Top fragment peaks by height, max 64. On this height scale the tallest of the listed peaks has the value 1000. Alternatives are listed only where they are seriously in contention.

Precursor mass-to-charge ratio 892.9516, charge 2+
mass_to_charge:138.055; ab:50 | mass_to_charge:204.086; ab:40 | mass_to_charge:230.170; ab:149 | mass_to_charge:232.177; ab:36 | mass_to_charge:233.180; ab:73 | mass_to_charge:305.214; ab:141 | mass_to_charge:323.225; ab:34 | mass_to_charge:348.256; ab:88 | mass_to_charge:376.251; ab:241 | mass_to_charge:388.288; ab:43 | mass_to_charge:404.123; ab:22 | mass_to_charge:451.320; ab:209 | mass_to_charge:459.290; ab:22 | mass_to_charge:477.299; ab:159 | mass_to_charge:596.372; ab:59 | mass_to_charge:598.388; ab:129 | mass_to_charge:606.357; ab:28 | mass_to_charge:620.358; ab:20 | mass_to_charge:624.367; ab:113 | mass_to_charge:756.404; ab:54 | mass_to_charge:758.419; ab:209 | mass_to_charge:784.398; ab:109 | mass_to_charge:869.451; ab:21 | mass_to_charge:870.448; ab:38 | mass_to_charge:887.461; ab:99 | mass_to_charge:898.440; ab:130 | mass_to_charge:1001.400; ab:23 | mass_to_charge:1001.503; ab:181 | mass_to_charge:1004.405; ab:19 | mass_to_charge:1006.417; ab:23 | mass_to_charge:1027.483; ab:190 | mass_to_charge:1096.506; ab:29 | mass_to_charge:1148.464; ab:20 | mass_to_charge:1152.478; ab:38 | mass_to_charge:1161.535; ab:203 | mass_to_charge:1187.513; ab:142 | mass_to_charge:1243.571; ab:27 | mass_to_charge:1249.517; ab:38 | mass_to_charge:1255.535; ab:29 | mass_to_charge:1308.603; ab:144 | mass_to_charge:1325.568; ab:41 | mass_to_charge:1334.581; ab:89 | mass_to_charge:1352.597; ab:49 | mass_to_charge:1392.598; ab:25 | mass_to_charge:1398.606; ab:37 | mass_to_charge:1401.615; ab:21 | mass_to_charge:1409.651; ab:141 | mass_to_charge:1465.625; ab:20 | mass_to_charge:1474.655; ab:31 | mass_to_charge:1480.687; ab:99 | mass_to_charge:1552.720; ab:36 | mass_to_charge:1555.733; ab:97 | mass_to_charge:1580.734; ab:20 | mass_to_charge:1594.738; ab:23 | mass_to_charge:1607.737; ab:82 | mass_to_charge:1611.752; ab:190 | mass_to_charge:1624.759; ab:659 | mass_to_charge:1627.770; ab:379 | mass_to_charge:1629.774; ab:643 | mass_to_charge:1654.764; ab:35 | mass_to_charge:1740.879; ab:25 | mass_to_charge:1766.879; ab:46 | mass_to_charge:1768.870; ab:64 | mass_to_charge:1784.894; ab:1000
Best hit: (tmtpro)-ATFC(cam)NEC(cam)FK(tmtpro) [confident]
Molecular formula: C66[13C]14H123N15[15N]4O22S2
Monoisotopic mass: 1783.8883 Da
Error: +0.2 ppm
Explained intensity: 54%
Backbone bonds with an ion: 8 of 8
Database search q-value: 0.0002
Protein: Tripartite motif-containing protein 46 (Trim46, A0A0G2JXN2)
Protein positions: 191-199
Species: Rattus norvegicus
Stretches of unproven order: none
Peak annotations:
mass_to_charge:138.055; ab:50; label:unknown | mass_to_charge:204.086; ab:40; label:unknown | mass_to_charge:230.170; ab:149; label:unknown | mass_to_charge:232.177; ab:36; label:unknown | mass_to_charge:233.180; ab:73; label:unknown | mass_to_charge:305.214; ab:141; label:whole tag | mass_to_charge:323.225; ab:34; label:unknown | mass_to_charge:348.256; ab:88; label:a1+ | mass_to_charge:376.251; ab:241; label:b1+ | mass_to_charge:388.288; ab:43; label:unknown | mass_to_charge:404.123; ab:22; label:C(cam)NE internal | mass_to_charge:451.320; ab:209; label:y1+ | mass_to_charge:459.290; ab:22; label:b2-H2O+ | mass_to_charge:477.299; ab:159; label:b2+ | mass_to_charge:596.372; ab:59; label:a3+ | mass_to_charge:598.388; ab:129; label:y2+ | mass_to_charge:606.357; ab:28; label:b3-H2O+ | mass_to_charge:620.358; ab:20; label:unknown | mass_to_charge:624.367; ab:113; label:b3+ | mass_to_charge:756.404; ab:54; label:a4+ | mass_to_charge:758.419; ab:209; label:y3+ | mass_to_charge:784.398; ab:109; label:b4+ | mass_to_charge:869.451; ab:21; label:y4-H2O+ | mass_to_charge:870.448; ab:38; label:a5+ | mass_to_charge:887.461; ab:99; label:y4+ | mass_to_charge:898.440; ab:130; label:b5+ | mass_to_charge:1001.400; ab:23; label:unknown | mass_to_charge:1001.503; ab:181; label:y5+ | mass_to_charge:1004.405; ab:19; label:unknown | mass_to_charge:1006.417; ab:23; label:unknown | mass_to_charge:1027.483; ab:190; label:b6+ | mass_to_charge:1096.506; ab:29; label:unknown | mass_to_charge:1148.464; ab:20; label:unknown | mass_to_charge:1152.478; ab:38; label:unknown | mass_to_charge:1161.535; ab:203; label:y6+ | mass_to_charge:1187.513; ab:142; label:b7+ | mass_to_charge:1243.571; ab:27; label:unknown | mass_to_charge:1249.517; ab:38; label:unknown | mass_to_charge:1255.535; ab:29; label:unknown | mass_to_charge:1308.603; ab:144; label:y7+ | mass_to_charge:1325.568; ab:41; label:unknown | mass_to_charge:1334.581; ab:89; label:b8+ | mass_to_charge:1352.597; ab:49; label:unknown | mass_to_charge:1392.598; ab:25; label:unknown | mass_to_charge:1398.606; ab:37; label:unknown | mass_to_charge:1401.615; ab:21; label:unknown | mass_to_charge:1409.651; ab:141; label:y8+ | mass_to_charge:1465.625; ab:20; label:unknown | mass_to_charge:1474.655; ab:31; label:unknown | mass_to_charge:1480.687; ab:99; label:unknown | mass_to_charge:1552.720; ab:36; label:unknown | mass_to_charge:1555.733; ab:97; label:unknown | mass_to_charge:1580.734; ab:20; label:unknown | mass_to_charge:1594.738; ab:23; label:unknown | mass_to_charge:1607.737; ab:82; label:unknown | mass_to_charge:1611.752; ab:190; label:unknown | mass_to_charge:1624.759; ab:659; label:unknown | mass_to_charge:1627.770; ab:379; label:unknown | mass_to_charge:1629.774; ab:643; label:unknown | mass_to_charge:1654.764; ab:35; label:unknown | mass_to_charge:1740.879; ab:25; label:unknown | mass_to_charge:1766.879; ab:46; label:unknown | mass_to_charge:1768.870; ab:64; label:unknown | mass_to_charge:1784.894; ab:1000; label:prec+

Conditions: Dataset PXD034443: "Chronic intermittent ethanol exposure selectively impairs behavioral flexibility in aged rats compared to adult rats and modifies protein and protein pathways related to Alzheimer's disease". organism=Rattus norvegicus. Experimental condition: material: hippocampus; time: young adult (8 weeks old at start); tmt mix: ethanol gavage and water gavage rats; fraction: 6. Proteins were digested with trypsin. Source instrument: Q Exactive HF.